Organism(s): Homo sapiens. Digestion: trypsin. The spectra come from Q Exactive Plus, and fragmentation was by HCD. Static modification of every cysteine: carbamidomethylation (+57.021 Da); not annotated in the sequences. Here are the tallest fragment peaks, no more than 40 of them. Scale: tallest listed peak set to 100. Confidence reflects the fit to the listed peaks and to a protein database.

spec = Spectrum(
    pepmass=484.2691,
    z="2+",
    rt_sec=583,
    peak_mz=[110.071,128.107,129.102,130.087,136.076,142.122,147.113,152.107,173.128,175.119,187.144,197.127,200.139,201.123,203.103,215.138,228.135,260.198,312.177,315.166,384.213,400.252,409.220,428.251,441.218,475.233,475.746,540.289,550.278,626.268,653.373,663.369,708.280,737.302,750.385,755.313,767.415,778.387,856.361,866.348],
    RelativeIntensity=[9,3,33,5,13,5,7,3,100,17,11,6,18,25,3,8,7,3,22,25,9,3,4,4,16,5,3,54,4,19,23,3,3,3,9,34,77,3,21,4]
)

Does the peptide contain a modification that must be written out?
No reportable modification.

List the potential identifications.
SINIVEHR 99%

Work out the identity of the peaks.
ion	m/z
Imm-H	110.071
a2	173.128
y1	175.119
internal IN-CO	200.139
b2	201.123
internal IN	228.135
y2	312.177
b3	315.166
y6²⁺	384.213
a4	400.252
b4	428.251
y3	441.218
y4	540.289
y5	653.373
y6-NH3	750.385
y6	767.415

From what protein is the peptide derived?
Transcription elongation factor, mitochondrial (TEFM, Q96QE5), residues 96 to 103.